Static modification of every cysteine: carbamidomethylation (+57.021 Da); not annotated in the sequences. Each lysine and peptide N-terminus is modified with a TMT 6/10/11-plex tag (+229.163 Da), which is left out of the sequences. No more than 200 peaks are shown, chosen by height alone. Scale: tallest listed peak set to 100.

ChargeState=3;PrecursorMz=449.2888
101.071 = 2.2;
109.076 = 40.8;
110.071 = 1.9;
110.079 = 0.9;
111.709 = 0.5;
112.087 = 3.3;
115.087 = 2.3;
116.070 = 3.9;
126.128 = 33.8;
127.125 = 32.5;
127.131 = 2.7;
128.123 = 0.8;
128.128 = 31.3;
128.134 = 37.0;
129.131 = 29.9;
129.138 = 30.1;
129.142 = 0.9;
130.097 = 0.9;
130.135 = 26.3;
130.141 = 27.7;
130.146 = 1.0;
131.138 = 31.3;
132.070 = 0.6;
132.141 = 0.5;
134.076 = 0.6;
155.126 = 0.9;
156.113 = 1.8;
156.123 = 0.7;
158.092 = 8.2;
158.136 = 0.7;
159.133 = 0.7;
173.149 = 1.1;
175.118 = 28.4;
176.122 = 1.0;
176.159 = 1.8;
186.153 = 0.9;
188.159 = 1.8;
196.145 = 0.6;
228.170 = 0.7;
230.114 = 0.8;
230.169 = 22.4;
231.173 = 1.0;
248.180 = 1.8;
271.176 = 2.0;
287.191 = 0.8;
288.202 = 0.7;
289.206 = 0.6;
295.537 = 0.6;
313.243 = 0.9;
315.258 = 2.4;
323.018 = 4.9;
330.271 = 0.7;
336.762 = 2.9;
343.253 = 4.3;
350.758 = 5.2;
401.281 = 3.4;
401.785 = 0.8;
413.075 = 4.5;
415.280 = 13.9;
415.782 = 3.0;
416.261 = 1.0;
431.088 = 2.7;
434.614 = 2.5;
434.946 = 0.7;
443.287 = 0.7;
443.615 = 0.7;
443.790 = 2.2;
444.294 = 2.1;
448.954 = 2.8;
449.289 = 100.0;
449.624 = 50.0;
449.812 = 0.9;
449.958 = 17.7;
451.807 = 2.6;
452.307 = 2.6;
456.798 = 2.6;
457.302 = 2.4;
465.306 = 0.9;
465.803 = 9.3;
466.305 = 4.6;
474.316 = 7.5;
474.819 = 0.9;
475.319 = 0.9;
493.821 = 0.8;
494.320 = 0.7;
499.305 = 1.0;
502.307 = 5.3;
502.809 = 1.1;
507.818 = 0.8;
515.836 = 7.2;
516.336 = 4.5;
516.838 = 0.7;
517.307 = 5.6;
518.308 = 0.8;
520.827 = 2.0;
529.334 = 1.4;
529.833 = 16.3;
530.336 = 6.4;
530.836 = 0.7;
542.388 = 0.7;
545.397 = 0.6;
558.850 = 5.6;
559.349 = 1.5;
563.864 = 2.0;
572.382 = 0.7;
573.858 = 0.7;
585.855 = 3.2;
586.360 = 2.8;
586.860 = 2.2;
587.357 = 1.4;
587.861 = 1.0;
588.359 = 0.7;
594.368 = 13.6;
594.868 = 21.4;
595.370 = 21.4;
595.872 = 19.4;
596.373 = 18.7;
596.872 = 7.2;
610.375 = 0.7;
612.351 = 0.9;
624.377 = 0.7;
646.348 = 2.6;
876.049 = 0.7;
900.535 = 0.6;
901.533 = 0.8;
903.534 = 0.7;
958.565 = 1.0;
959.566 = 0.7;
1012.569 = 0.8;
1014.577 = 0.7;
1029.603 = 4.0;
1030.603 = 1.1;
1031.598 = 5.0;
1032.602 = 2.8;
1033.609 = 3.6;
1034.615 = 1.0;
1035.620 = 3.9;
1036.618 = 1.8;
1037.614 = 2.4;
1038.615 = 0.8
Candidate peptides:
- LKETQLR	0.99
PTMs: only the fixed ones | Elemental formula: C54[13C]8H110N14[15N]2O16 | Precursor error: -3.6 ppm | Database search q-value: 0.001 | Residues whose order the peaks leave open: none
Peak annotations:
imm. Q	101.071
imm. R-NH3	112.087
reporter ion	126.128
reporter ion	127.125
reporter ion	127.131
reporter ion	128.123
reporter ion	128.128
reporter ion	128.134
reporter ion	129.131
reporter ion	129.138
reporter ion	129.142
reporter ion	130.135
reporter ion	130.141
reporter ion	130.146
reporter ion	131.138
reporter ion M+1	132.141
y(1)-NH3	158.092
y(1)	175.118
y(1) M+1	176.122
whole tag	230.169
whole tag M+1	231.173
y(2)-NH3	271.176
y(2)	288.202
a(1)	315.258
b(1)	343.253
b(2)++	350.758
b(3)++	415.280
b(3)++ M+1	415.782
y(3)	416.261
precursor-H2O+++	443.287
precursor-NH3+++	443.615
precursor+++	449.289
precursor+++ M+1	449.624
precursor+++ M+2	449.958
b(4)-H2O++	456.798
b(4)-H2O++ M+1	457.302
b(4)++	465.803
b(4)++ M+1	466.305
y(6)++	502.307
y(6)++ M+1	502.809
y(4)	517.307
y(4) M+1	518.308
b(5)-H2O++	520.827
b(5)++	529.833
b(5)++ M+1	530.336
b(5)++ M+2	530.836
y(5)	646.348

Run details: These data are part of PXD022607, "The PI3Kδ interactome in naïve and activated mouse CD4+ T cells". Sample species: Mus musculus. Protease: trypsin. For these measurements the instrument was Q Exactive Plus and fragmentation was done by HCD.